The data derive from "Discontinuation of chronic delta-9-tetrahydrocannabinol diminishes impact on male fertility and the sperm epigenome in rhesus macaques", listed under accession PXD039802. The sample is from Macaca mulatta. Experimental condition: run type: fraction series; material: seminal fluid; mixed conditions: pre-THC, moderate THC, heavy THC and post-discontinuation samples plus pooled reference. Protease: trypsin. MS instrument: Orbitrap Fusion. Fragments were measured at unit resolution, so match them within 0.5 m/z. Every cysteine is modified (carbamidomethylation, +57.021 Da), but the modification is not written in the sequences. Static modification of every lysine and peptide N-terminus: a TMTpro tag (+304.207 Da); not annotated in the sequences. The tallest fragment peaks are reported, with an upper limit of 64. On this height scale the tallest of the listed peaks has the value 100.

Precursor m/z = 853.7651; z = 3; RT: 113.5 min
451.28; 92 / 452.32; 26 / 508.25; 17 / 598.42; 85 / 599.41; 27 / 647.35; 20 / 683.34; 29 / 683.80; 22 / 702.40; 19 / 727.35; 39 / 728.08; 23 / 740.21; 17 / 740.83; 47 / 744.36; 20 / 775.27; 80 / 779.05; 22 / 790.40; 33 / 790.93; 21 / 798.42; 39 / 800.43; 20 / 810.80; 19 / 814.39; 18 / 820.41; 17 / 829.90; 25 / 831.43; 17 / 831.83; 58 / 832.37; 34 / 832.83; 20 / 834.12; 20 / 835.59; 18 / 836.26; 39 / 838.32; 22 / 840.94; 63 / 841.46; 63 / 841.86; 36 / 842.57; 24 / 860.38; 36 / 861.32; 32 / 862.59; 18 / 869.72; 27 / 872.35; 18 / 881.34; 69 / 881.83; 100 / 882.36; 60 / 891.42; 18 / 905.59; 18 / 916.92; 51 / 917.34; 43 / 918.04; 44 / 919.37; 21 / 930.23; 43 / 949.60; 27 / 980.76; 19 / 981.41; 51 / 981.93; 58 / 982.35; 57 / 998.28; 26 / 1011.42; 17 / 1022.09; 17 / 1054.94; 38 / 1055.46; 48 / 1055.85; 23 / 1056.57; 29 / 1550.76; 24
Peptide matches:
1. CYEEEQCVFLVAEFK 90%
Molecular formula: C103[13C]14H177N21[15N]4O34S2
Precursor error: +2.0 ppm
Cleavages seen: 6 of 14
From protein: LY6/PLAUR domain containing 8 (LYPD8, F7HLJ9)
Species: Macaca mulatta
Order taken from the database: C1-F9
Marked peaks:
y1+ 451.28
y1+ isotope 452.32
y2+ 598.42
y2+ isotope 599.41
y3+ 727.35
b9++ 775.27
y4+ 798.42
b10++ 831.83
b11-H2O++ 872.35
b11++ 881.83
b12++ 916.92
b13++ 981.93
b14++ 1055.46